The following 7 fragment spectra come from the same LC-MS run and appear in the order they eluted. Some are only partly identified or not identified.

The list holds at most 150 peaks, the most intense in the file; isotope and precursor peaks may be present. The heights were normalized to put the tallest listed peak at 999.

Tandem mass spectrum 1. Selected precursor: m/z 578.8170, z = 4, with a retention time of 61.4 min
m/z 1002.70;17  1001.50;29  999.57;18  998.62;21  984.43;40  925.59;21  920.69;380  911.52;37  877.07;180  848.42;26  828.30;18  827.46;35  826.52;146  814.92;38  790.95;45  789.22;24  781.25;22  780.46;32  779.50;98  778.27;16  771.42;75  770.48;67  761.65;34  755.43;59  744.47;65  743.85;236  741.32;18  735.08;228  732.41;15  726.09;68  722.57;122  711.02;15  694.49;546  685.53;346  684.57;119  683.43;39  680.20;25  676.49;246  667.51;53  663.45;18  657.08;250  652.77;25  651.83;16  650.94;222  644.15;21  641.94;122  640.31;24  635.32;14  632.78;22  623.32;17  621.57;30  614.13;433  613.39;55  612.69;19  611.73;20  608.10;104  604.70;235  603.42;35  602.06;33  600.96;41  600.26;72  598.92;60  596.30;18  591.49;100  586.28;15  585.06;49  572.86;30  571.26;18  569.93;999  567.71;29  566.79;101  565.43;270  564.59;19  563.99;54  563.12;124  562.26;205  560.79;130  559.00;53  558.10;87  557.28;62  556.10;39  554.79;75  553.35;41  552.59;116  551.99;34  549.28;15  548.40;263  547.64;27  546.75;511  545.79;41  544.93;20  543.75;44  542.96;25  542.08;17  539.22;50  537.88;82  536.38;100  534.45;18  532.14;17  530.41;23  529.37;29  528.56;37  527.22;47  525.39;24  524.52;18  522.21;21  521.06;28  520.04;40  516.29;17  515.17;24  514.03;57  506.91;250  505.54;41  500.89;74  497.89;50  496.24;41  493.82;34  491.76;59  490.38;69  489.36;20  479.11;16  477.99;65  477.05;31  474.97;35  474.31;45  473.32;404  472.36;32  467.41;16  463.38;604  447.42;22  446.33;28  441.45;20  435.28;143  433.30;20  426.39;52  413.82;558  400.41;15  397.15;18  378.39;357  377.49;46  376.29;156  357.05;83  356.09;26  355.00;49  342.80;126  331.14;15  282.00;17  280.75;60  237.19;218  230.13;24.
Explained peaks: 463.38 -> y11^3 or b9^2; 413.82 -> b8^2; 694.49 -> y11^2; 473.32 -> y2; 920.69 -> b18^2; 378.39 -> b7^2; 685.53 -> y11-18^2; 548.40 -> b11-18^2; 506.91 -> b10^2; 657.08 -> b13^2; 743.85 -> y12^2; 735.08 -> y12-18^2; 650.94 -> y10^2; 237.19 -> y2^2; 877.07 -> b17^2; 376.29 -> y1; 826.52 -> b8; 435.28 -> y6^2; 722.57 -> b14^2; 641.94 -> y10-18^2; 684.57 -> b6; 536.38 -> y8^2; 779.50 -> y13^2; 755.43 -> b7; 613.39 -> b5; 474.31 -> y2 iso1; 827.46 -> b8 iso1; 925.59 -> b9
Best hit: (tmt)-AVVGGAAAVSTQAMHN(deam)GSPK(tmt)
Conf.: 95%
Modifications: a TMT 6/10/11-plex tag on the N-terminus, deamidation on N16 and a TMT 6/10/11-plex tag on K20 | Theoretical neutral mass: 2311.2360 Da | Protein: Leucine-rich repeat and calponin homology domain-containing protein 4 (LRCH4, O75427)

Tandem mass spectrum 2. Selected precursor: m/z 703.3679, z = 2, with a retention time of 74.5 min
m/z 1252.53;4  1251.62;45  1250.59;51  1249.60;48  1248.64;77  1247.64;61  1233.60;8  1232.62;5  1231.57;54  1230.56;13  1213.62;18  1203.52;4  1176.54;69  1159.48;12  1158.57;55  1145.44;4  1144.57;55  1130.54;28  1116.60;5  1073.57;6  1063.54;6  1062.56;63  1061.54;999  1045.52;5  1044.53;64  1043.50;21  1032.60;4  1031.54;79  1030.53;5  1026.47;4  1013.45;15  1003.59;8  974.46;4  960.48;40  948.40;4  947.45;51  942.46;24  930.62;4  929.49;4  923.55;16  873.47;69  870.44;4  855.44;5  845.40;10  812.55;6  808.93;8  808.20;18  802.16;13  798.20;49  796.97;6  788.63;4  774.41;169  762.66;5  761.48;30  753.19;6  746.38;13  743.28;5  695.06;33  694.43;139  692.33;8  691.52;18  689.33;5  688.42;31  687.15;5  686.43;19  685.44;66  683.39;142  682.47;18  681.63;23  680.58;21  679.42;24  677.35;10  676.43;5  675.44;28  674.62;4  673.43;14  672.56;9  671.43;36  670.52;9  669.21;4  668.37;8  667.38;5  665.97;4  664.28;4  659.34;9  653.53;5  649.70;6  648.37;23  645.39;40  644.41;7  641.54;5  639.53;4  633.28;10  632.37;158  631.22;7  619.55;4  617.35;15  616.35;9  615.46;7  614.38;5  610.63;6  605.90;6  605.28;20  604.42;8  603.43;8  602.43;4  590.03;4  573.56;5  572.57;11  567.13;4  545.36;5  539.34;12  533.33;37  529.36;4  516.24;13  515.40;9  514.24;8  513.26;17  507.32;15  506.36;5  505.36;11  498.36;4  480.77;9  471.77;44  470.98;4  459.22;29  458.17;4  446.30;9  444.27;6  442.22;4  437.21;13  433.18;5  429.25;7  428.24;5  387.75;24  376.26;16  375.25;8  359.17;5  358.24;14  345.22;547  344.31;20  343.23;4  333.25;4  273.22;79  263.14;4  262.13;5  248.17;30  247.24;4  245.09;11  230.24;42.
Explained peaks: 1061.54 -> y9; 345.22 -> b1; 774.41 -> b4; 632.37 -> y6; 694.43 -> precursor-18^2; 1031.54 -> b7; 873.47 -> b5; 1044.53 -> y9-17; 1062.56 -> y9 iso1; 1144.57 -> b8; 1231.57 -> b9; 947.45 -> y8; 645.39 -> b3; 960.48 -> b6; 533.33 -> y5; 761.48 -> y7; 459.22 -> b2; 942.46 -> b6-18; 1043.50 -> y9-18; 633.28 -> y6 iso1; 762.66 -> y7 iso1; 1232.62 -> b9 iso1; 1045.52 -> y9-17 iso1; 1032.60 -> b7 iso1; 948.40 -> y8 iso1; 1145.44 -> b8 iso1
Best hit: (tmt)-N(deam)NWEVSALSR
Conf.: 90%
Not ruled out: (tmt)-NN(deam)WEVSALSR (confidence 5%)
Positional isomers that this scan does not fully resolve.
Modifications: a TMT 6/10/11-plex tag on the N-terminus and deamidation on N1 | Theoretical neutral mass: 1404.7200 Da | Protein: DNA-dependent protein kinase catalytic subunit (PRKDC, P78527)

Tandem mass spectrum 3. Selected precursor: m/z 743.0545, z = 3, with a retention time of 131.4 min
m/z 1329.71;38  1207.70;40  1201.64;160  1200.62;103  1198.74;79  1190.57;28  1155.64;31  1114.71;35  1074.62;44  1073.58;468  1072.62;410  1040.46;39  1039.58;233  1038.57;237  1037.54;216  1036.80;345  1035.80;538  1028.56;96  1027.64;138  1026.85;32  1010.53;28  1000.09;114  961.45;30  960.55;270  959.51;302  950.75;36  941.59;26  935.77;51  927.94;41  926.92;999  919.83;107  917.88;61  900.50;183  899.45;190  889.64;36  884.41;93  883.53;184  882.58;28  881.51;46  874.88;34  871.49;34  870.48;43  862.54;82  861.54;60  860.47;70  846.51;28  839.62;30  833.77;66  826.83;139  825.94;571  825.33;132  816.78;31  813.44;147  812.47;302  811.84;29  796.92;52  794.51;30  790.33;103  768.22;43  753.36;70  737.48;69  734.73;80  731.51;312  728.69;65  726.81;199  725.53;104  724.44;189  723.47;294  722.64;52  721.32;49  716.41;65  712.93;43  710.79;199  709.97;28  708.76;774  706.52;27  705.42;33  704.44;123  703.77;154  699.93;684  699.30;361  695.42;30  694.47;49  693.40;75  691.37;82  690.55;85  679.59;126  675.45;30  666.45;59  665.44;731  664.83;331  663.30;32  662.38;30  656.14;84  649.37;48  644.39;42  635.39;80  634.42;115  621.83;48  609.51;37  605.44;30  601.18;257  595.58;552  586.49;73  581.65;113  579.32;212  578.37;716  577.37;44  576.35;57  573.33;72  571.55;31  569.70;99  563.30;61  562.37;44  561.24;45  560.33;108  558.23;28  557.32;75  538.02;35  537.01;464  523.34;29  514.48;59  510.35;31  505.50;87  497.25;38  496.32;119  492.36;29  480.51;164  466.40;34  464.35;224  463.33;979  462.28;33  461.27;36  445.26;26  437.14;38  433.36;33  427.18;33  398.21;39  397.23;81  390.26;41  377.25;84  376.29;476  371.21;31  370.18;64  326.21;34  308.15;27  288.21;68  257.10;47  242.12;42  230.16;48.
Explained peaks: 926.92 -> b14^2; 463.33 -> y2; 708.76 -> b10^2; 578.37 -> y3; 376.29 -> y1; 537.01 -> b7^2; 1072.62 -> b7; 699.30 -> b10-18^2; 664.83 -> b9^2; 731.51 -> b4; 959.51 -> b6; 812.47 -> y5; 723.47 -> y4-18; 601.18 -> b8^2; 464.35 -> y2 iso1; 579.32 -> y3 iso1; 899.45 -> y6; 813.44 -> y5 iso1; 1027.64 -> y7; 825.33 -> b12^2; 634.42 -> b3; 560.33 -> y3-18; 1200.62 -> b8; 1028.56 -> y7 iso1; 377.25 -> y1 iso1; 860.47 -> b5; 563.30 -> b2; 881.51 -> y6-18; 561.24 -> y3-18 iso1; 1155.64 -> y8; 882.58 -> y6-18 iso1
Best hit: (tmt)-WM(ox)APEVIQQSAYDSK(tmt)
Conf.: 98%
Modifications: a TMT 6/10/11-plex tag on the N-terminus, oxidation on M2 and a TMT 6/10/11-plex tag on K15 | Theoretical neutral mass: 2226.1397 Da | Protein: Serine/threonine-protein kinase 26 (STK26, Q9P289)

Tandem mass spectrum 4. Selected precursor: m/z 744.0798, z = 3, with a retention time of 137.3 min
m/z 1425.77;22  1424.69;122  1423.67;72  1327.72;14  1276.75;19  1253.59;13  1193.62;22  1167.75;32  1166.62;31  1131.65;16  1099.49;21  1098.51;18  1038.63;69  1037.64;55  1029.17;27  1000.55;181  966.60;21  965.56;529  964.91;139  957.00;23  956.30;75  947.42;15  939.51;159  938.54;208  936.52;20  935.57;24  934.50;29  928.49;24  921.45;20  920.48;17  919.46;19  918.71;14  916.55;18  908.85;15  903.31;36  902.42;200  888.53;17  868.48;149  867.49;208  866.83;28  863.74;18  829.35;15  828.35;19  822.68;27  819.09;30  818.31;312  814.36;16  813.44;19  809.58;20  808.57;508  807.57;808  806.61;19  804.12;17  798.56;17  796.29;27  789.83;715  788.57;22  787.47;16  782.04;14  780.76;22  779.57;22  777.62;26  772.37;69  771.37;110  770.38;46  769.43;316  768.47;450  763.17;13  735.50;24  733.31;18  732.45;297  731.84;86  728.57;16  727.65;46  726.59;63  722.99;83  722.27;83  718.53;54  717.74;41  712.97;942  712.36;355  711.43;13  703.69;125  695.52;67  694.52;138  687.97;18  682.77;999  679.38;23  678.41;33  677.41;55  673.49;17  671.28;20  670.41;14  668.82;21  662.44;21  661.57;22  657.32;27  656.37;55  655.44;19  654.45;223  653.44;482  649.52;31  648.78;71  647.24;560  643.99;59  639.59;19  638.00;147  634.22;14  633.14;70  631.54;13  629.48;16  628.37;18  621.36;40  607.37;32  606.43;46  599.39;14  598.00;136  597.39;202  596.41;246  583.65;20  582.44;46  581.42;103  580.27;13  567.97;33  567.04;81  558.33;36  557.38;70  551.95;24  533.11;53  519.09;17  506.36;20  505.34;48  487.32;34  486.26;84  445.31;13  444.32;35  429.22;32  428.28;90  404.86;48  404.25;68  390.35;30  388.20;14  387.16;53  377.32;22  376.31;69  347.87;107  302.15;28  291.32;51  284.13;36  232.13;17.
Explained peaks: 682.77 -> b10^2; 807.57 -> b5; 789.83 -> b12^2; 647.24 -> b9^2; 808.57 -> b5 iso1; 653.44 -> y7; 768.47 -> y8; 712.36 -> y14^2; 818.31 -> b13^2; 596.41 -> y6; 654.45 -> y7 iso1; 938.54 -> y10; 867.49 -> y9; 902.42 -> b15^2; 939.51 -> y10 iso1; 868.48 -> y9 iso1; 638.00 -> b9-18^2; 694.52 -> b4; 347.87 -> b4^2; 581.42 -> b3; 428.28 -> y4; 731.84 -> b11^2; 722.99 -> b11-18^2; 1423.67 -> y14; 695.52 -> b4 iso1; 1037.64 -> y11; 582.44 -> b3 iso1; 444.32 -> b2; 429.22 -> y4 iso1; 1166.62 -> y12; 1193.62 -> b8; 445.31 -> b2 iso1
Best hit: (tmt)-TLHLLPC(cam)EVAVDGPAPVGR
Conf.: 99%
Modifications: a TMT 6/10/11-plex tag on the N-terminus and carbamidomethylation on C7 | Theoretical neutral mass: 2229.2143 Da | Protein: Ribonuclease H2 subunit C (RNASEH2C, Q8TDP1)

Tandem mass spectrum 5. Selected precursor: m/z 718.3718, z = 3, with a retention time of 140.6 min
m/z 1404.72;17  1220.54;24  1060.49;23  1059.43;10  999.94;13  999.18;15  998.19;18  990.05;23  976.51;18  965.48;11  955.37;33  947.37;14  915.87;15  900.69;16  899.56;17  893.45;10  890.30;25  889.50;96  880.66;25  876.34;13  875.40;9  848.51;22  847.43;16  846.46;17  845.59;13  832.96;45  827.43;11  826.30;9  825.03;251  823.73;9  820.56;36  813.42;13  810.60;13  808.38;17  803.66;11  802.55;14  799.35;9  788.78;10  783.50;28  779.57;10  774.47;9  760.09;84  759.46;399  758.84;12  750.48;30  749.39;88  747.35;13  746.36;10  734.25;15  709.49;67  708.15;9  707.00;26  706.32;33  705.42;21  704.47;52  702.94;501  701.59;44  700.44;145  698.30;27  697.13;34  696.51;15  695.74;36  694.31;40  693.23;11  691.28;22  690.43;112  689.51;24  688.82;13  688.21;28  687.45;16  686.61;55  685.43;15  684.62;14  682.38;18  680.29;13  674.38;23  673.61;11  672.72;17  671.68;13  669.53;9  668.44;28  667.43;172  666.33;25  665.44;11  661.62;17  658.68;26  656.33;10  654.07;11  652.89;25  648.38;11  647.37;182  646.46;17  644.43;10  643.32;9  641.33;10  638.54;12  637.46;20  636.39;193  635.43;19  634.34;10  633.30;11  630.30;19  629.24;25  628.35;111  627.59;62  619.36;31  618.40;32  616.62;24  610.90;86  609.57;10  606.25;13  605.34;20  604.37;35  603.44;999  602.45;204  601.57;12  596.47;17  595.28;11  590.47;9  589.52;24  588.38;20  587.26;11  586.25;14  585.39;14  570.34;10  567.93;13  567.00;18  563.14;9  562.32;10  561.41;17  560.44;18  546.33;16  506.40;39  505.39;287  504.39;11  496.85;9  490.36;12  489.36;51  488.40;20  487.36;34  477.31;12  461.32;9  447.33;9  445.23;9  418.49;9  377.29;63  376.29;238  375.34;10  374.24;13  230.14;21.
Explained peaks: 702.94 -> b10^2; 759.46 -> b11^2; 505.39 -> y2; 825.03 -> b12^2; 376.29 -> y1; 636.39 -> y3; 667.43 -> b9^2; 889.50 -> b13^2; 749.39 -> y4; 610.90 -> b8^2; 377.29 -> y1 iso1; 506.40 -> y2 iso1; 820.56 -> y5; 487.36 -> y2-18; 618.40 -> y3-18; 589.52 -> y8^2; 1220.54 -> b8; 848.51 -> b5; 637.46 -> y3 iso1
Best hit: (tmt)-N(deam)NQFNQDELALMEK(tmt)
Conf.: 25%
Not ruled out: (tmt)-NN(deam)QFNQDELALMEK(tmt) (confidence 25%); (tmt)-NNQFN(deam)QDELALMEK(tmt) (confidence 20%); (tmt)-NNQFNQ(deam)DELALMEK(tmt) (confidence 15%)
Positional isomers that this scan does not fully resolve.

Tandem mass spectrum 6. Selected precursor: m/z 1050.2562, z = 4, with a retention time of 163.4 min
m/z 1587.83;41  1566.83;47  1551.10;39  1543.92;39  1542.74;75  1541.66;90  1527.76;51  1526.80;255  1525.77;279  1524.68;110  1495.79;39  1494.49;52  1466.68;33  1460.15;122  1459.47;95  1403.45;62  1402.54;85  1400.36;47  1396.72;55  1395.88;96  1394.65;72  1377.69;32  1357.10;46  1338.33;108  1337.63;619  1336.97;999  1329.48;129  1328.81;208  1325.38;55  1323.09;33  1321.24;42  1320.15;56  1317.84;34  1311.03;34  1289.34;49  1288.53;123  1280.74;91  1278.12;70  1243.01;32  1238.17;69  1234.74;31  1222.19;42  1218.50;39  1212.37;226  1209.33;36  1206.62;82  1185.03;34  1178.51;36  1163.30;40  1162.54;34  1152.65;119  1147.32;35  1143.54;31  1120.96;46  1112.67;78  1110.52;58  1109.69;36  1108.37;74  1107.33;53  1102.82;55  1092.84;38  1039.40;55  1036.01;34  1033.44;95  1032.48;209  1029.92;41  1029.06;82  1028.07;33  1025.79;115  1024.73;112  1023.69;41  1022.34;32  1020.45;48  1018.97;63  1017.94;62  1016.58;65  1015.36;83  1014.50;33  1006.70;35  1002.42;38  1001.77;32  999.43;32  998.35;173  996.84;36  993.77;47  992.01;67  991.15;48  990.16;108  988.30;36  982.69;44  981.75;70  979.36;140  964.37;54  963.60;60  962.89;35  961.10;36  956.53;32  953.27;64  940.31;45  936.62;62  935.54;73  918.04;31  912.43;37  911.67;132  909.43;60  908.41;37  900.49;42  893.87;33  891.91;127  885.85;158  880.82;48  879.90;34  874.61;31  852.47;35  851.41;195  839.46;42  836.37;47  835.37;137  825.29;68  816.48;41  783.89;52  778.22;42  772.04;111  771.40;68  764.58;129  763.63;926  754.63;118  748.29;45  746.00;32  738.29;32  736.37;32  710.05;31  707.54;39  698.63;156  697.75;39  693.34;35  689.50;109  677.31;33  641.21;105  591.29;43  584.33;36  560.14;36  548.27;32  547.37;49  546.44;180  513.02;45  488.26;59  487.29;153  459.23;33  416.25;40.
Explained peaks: 1336.97 -> y25^2; 763.63 -> b13^2; 1525.77 -> b13; 1526.80 -> b13 iso1; 851.41 -> y7; 546.44 -> y4; 487.29 -> b3; 979.36 -> y8; 1288.53 -> y24^2; 1152.65 -> b10; 1024.73 -> b9; 990.16 -> b17^2; 1459.47 -> y27^2; 1280.74 -> b11; 1402.54 -> y26^2; 935.54 -> b8-18; 1394.65 -> b12; 488.26 -> b3 iso1; 547.37 -> y4 iso1; 839.46 -> b7; 416.25 -> b2; 584.33 -> b4; 1178.51 -> y10; 693.34 -> y5; 852.47 -> y7 iso1
Best hit: (tmt)-VSAPPGTNAQQNMPPQMMGGPIQASAEVAQQGTM(ox)WQGR selected as M+1
Conf.: 30%
Not ruled out: (tmt)-VSAPPGTNAQQNMPPQM(ox)MGGPIQASAEVAQQGTMWQGR selected as M+1 (confidence 25%); (tmt)-VSAPPGTNAQQNMPPQMM(ox)GGPIQASAEVAQQGTMWQGR selected as M+1 (confidence 25%); (tmt)-VSAPPGTNAQQNM(ox)PPQMMGGPIQASAEVAQQGTMWQGR selected as M+1 (confidence 10%)
Positional isomers that this scan does not fully resolve.
Protein: AT-rich interactive domain-containing protein 1A (ARID1A, O14497)

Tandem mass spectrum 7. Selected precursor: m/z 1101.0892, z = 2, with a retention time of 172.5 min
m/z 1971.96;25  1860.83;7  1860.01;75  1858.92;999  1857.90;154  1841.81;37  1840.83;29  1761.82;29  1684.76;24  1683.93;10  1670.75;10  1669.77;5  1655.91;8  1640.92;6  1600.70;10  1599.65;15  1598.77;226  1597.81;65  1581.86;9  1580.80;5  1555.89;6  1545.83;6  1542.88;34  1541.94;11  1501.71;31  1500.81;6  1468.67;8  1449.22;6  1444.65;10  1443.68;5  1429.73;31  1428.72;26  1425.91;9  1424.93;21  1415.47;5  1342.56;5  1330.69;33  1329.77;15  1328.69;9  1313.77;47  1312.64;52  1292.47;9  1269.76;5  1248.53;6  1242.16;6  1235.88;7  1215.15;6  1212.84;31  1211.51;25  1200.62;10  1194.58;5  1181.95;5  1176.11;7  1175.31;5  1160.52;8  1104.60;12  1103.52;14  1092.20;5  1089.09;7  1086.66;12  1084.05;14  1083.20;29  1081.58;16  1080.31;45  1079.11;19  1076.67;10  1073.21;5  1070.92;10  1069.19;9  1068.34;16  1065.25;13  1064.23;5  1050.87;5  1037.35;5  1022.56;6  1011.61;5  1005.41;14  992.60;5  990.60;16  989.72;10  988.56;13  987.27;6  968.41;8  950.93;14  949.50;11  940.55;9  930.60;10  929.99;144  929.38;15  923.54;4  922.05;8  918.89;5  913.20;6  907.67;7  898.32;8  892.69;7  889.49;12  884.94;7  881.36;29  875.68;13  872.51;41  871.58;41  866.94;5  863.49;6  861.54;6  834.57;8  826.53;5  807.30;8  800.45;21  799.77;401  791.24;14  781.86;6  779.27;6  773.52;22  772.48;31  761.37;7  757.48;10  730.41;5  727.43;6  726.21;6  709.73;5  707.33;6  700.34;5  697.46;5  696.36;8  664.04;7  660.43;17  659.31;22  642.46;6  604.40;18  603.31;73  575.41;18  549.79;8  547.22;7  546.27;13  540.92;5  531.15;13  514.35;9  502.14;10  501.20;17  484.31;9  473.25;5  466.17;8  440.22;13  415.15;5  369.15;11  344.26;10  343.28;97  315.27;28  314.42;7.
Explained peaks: 1858.92 -> y16; 799.77 -> y14^2; 1598.77 -> y14; 929.99 -> y16^2; 343.28 -> b1; 1860.01 -> y16 iso1; 603.31 -> b3; 1312.64 -> b10-18; 871.58 -> y7; 1841.81 -> y16-17; 1542.88 -> b12; 1330.69 -> b10; 772.48 -> y6; 1212.84 -> y10; 1501.71 -> y13; 1429.73 -> b11; 1840.83 -> y16-18; 1761.82 -> y15; 881.36 -> y15^2; 315.27 -> a1; 659.31 -> y5; 604.40 -> b3 iso1; 1599.65 -> y14 iso1
Best hit: (tmt)-IPYPGMTN(deam)PEVIQNLER
Conf.: 40%
Not ruled out: (tmt)-IPYPGMTNPEVIQ(deam)NLER (confidence 30%); (tmt)-IPYPGMTNPEVIQN(deam)LER (confidence 10%); (tmt)-IPYPGMTNPEVIQNLER selected as M+1 (confidence 10%)
A deamidated peptide is hard to tell from a heavier isotope of the unmodified one.
Protein: Tyrosine-protein kinase Lck (LCK, P06239)

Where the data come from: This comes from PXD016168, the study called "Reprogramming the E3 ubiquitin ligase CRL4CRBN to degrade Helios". Species of origin: Homo sapiens. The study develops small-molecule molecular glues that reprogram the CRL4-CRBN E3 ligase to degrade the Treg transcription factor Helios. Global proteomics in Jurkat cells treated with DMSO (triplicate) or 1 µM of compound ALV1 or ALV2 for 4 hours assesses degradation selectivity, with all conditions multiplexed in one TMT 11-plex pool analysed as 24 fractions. Proteins were cut into peptides with trypsin. The measurements used Orbitrap Fusion Lumos as the mass spectrometer and CID for fragmentation. MS2 resolution: low (0.5 m/z tolerance).